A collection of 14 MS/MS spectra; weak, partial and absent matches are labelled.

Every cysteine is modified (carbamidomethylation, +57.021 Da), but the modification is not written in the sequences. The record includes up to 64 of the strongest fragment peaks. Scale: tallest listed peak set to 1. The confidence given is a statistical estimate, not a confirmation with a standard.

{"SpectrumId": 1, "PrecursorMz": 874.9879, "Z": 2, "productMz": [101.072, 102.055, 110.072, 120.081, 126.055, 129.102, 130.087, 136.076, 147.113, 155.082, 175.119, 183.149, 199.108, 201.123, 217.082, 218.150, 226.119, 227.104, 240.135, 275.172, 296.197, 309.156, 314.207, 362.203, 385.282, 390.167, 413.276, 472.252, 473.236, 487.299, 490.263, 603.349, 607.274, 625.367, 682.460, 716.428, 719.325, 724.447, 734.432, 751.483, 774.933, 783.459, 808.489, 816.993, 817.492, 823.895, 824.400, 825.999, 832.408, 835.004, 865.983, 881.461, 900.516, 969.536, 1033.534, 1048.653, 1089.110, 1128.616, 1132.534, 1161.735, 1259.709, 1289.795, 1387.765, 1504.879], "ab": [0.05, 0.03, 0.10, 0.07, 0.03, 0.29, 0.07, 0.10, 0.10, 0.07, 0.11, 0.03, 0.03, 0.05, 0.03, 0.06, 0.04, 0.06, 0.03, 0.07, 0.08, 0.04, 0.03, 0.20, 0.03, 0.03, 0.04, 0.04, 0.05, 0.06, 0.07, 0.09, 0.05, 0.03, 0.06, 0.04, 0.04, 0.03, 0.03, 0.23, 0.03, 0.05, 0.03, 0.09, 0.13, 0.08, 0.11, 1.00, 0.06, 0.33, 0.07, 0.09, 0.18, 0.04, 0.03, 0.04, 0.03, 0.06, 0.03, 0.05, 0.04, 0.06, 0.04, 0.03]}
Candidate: LSLVIRS(ph)PSLLQSGAK (confidence 0.99)
Calculated monoisotopic mass: 1747.9597 Da
Mass error: +0.9 ppm
Explained intensity: 61%
Peak identities: 147.113 is y1 | 218.150 is y2 | 275.172 is y3 | 362.203 is y4 | 490.263 is y5 | 603.349 is y6 | 716.428 is y7 | 900.516 is y9 | 774.933 is y14++ | 201.123 is b2 | 314.207 is b3 | 413.276 is b4 | 682.460 is b6 | 1033.534 is b9 | 1259.709 is b11 | 1387.765 is b12 | 129.102 is y1-H2O | 130.087 is y1-NH3 | 472.252 is y5-H2O | 473.236 is y5-NH3 | 969.536 is y10-H3PO4 | 296.197 is b3-H2O | 751.483 is b7-H3PO4 | 1048.653 is b10-H3PO4 | 1128.616 is b10-H2O | 1161.735 is b11-H3PO4 | 1289.795 is b12-H3PO4 | 1504.879 is b15-H3PO4 | 385.282 is a4 | 825.999 is prec-H3PO4++ | 865.983 is prec-H2O++ | 101.072 is Q immonium

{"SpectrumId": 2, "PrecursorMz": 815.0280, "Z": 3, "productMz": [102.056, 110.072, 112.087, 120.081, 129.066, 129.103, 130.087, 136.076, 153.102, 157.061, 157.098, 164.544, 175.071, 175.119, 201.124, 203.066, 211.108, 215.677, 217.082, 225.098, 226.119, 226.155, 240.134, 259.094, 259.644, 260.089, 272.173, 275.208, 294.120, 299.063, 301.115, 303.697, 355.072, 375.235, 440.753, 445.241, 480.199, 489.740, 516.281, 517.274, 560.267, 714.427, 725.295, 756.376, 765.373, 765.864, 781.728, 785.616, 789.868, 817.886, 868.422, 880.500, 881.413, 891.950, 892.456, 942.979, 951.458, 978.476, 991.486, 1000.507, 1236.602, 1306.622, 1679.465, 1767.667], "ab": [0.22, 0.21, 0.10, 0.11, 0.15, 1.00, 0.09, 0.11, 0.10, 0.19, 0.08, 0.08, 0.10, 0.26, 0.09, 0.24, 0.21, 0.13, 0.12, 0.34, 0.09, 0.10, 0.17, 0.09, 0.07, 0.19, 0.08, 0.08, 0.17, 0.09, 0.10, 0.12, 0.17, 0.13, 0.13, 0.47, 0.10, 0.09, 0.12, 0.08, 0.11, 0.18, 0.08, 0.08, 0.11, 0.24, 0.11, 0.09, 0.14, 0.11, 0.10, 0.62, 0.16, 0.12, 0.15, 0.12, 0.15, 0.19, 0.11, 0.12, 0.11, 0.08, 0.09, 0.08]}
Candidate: no peptide assigned

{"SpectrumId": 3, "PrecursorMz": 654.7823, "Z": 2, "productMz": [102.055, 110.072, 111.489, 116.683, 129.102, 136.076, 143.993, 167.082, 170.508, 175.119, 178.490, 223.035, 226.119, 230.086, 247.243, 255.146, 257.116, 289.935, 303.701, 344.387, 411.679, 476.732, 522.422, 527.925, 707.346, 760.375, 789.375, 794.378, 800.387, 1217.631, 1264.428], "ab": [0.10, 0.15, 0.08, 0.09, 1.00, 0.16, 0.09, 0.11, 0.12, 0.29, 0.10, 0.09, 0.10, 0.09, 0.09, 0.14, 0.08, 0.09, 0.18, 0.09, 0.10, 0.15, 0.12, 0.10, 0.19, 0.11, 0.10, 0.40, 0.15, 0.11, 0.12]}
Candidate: unknown

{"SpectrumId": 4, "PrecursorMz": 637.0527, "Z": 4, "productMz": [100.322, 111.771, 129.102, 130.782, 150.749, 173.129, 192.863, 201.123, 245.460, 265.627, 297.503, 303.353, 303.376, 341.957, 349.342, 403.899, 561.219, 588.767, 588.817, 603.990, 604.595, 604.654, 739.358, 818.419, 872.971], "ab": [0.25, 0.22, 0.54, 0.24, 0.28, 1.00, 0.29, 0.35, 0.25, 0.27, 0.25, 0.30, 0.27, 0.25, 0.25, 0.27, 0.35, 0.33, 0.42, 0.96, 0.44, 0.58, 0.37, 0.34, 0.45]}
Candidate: no reliable match

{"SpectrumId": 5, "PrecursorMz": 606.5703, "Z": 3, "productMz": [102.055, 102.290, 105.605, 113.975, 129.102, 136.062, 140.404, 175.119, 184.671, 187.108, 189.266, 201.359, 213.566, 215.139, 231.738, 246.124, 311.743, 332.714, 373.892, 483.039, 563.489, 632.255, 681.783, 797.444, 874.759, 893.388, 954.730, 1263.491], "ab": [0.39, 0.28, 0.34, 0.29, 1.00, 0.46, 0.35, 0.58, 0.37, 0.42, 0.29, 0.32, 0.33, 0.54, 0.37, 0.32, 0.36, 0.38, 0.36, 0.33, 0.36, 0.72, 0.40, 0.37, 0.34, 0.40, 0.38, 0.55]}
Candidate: no peptide assigned

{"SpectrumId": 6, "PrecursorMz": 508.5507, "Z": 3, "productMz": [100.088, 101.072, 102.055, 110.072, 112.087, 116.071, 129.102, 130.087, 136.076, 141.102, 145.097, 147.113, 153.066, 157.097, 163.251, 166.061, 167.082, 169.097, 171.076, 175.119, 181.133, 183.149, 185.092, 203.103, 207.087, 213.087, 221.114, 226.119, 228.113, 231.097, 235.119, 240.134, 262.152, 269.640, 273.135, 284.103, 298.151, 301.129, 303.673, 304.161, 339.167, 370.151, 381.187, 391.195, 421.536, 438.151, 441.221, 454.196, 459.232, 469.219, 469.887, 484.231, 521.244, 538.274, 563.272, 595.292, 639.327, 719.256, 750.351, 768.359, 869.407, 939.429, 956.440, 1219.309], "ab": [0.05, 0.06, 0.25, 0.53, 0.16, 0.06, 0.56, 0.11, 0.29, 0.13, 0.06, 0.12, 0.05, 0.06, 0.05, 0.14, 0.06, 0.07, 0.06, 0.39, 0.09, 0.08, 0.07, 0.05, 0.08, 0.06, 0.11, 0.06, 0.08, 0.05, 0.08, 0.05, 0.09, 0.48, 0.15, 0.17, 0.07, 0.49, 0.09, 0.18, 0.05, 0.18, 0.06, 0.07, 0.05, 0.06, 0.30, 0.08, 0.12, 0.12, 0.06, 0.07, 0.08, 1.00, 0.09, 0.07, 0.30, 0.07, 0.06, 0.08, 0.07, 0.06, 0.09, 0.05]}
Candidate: unidentified

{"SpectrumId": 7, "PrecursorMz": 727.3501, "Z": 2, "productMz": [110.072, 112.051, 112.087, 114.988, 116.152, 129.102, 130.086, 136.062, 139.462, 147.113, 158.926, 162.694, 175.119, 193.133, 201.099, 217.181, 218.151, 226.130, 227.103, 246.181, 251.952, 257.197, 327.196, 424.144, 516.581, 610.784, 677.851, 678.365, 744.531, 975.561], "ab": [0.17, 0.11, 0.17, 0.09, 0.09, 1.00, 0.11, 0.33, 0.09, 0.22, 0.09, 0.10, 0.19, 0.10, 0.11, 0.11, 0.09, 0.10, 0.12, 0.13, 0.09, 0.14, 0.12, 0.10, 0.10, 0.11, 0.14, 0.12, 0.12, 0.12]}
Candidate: no peptide assigned

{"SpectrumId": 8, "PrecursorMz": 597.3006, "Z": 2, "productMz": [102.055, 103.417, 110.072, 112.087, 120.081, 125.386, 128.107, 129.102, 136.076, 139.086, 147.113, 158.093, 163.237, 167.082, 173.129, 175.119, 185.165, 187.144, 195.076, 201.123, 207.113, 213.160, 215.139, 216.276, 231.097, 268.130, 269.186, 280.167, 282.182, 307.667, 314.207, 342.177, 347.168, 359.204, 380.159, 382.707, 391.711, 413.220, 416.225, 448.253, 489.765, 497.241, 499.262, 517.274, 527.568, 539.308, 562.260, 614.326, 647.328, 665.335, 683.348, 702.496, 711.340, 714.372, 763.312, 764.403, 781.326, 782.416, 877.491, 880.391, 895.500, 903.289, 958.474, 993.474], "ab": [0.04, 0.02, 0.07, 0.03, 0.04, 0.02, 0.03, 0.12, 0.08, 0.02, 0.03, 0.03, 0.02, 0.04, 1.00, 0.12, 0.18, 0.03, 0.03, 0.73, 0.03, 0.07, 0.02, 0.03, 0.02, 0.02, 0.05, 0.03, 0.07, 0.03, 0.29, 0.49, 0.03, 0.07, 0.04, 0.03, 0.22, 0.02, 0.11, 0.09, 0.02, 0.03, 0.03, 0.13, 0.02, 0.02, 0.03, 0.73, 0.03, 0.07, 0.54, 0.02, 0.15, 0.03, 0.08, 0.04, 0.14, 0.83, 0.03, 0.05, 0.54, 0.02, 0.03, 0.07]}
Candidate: SILVS(ph)PTGPSR (confidence 0.99)
Calculated monoisotopic mass: 1192.5853 Da
Mass error: +1.1 ppm
Explained intensity: 82%
Peak identities: 175.119 is y1 | 359.204 is y3 | 416.225 is y4 | 517.274 is y5 | 614.326 is y6 | 307.667 is y6++ | 781.326 is y7 | 880.391 is y8 | 993.474 is y9 | 497.241 is y9++ | 201.123 is b2 | 314.207 is b3 | 158.093 is y1-NH3 | 342.177 is y3-NH3 | 499.262 is y5-H2O | 683.348 is y7-H3PO4 | 763.312 is y7-H2O | 782.416 is y8-H3PO4 | 391.711 is y8-H3PO4++ | 895.500 is y9-H3PO4 | 448.253 is y9-H3PO4++ | 562.260 is b5-H2O | 173.129 is a2 | 185.165 is int. LV-CO | 213.160 is int. LV | 380.159 is int. LVS(ph) | 112.087 is R-NH3 immonium

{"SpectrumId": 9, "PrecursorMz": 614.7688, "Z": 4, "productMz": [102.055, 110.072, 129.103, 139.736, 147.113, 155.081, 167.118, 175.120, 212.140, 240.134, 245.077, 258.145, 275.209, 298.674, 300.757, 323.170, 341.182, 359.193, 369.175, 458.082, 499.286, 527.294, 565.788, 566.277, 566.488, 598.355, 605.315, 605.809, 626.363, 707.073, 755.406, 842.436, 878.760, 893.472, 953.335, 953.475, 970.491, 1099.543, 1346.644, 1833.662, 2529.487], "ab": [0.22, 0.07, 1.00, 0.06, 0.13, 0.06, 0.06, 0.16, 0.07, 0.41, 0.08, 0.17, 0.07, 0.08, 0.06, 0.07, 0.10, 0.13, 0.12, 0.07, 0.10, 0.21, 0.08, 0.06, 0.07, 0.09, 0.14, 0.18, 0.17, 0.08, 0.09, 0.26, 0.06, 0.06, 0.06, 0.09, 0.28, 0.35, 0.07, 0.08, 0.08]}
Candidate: unassigned

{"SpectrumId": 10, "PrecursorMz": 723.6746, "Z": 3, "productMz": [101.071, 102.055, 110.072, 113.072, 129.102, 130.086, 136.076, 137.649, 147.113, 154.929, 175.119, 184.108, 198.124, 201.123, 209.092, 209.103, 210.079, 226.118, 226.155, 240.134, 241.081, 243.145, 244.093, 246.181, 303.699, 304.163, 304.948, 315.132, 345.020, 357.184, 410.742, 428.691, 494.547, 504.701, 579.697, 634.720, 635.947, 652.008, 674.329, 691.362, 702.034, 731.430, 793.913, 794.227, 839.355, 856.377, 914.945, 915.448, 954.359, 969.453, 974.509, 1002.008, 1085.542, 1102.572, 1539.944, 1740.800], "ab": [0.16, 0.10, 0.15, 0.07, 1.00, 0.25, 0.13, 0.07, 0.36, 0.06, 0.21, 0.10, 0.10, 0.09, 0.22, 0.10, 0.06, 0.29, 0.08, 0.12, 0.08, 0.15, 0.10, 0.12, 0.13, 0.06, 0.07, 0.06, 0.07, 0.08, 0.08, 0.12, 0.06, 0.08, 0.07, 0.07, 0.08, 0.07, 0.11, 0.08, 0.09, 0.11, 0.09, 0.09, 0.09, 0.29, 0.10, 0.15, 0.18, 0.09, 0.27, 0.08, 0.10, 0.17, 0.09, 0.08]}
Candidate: no reliable match

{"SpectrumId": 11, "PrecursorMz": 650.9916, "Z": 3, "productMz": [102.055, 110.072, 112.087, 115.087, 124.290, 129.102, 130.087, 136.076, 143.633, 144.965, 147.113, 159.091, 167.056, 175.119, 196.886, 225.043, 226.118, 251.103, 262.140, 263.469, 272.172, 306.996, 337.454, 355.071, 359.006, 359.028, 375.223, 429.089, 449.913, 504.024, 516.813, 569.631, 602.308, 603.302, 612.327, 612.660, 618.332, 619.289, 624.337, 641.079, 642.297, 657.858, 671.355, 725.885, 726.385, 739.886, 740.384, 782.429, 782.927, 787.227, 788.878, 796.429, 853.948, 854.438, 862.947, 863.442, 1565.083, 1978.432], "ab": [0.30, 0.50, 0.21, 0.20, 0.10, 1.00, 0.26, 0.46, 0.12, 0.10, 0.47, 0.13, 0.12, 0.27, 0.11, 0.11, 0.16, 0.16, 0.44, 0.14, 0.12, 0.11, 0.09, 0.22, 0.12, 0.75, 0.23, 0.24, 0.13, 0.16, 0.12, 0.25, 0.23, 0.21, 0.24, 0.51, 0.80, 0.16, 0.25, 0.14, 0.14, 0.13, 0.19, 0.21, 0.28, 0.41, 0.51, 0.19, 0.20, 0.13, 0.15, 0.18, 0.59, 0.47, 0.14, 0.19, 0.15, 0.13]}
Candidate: unassigned

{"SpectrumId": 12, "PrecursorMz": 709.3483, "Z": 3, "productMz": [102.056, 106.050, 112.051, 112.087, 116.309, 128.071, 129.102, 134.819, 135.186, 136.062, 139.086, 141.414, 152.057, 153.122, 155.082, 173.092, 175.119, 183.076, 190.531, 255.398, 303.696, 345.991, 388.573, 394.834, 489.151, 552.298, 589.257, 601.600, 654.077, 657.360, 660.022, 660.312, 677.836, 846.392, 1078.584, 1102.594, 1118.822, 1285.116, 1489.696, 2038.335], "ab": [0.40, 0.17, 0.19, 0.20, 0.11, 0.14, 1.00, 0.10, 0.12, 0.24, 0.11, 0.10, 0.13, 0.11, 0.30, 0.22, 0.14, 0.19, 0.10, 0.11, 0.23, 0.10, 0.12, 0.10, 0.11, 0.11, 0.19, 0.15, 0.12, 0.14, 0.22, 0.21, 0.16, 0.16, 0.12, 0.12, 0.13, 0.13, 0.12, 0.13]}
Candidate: no reliable match

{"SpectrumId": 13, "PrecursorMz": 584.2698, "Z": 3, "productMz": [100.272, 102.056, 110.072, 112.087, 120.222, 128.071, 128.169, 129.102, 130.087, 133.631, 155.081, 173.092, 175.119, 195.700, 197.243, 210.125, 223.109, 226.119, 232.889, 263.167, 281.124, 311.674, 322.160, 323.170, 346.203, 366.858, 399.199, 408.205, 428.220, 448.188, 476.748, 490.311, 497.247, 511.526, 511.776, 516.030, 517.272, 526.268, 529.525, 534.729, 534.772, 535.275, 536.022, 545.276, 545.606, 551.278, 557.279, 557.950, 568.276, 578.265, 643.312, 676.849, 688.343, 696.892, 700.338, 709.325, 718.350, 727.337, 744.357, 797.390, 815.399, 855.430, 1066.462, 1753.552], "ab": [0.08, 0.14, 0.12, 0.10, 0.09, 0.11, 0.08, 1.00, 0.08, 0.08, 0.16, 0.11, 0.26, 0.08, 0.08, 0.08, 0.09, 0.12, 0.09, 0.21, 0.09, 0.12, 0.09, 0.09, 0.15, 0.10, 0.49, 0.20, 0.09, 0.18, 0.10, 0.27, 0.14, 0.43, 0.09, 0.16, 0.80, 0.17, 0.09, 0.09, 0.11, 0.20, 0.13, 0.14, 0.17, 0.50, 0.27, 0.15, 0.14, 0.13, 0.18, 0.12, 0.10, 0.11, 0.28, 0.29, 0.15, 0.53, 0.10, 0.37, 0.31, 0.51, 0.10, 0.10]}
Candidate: unidentified

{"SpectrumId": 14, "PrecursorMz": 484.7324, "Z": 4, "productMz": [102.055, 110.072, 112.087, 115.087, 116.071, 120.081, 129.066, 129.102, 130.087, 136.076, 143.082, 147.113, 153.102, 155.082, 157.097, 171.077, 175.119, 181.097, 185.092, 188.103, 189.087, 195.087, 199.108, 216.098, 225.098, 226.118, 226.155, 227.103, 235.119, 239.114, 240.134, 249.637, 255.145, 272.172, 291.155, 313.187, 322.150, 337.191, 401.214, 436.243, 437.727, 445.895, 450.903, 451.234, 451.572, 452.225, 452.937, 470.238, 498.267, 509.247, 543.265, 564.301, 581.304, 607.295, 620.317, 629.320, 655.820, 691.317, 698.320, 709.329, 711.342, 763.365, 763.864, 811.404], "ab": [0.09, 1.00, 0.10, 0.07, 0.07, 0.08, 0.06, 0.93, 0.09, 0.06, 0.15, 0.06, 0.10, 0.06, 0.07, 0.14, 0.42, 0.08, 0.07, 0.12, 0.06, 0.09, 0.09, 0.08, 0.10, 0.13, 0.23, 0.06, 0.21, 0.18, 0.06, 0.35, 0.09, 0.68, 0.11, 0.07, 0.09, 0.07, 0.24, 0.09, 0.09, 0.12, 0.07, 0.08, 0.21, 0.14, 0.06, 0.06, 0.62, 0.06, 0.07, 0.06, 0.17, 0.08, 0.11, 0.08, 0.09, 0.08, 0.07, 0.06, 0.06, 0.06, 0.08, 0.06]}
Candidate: none found

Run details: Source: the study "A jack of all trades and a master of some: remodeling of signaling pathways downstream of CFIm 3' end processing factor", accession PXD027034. The sample derives from Homo sapiens. Instrument of acquisition: Q Exactive HF.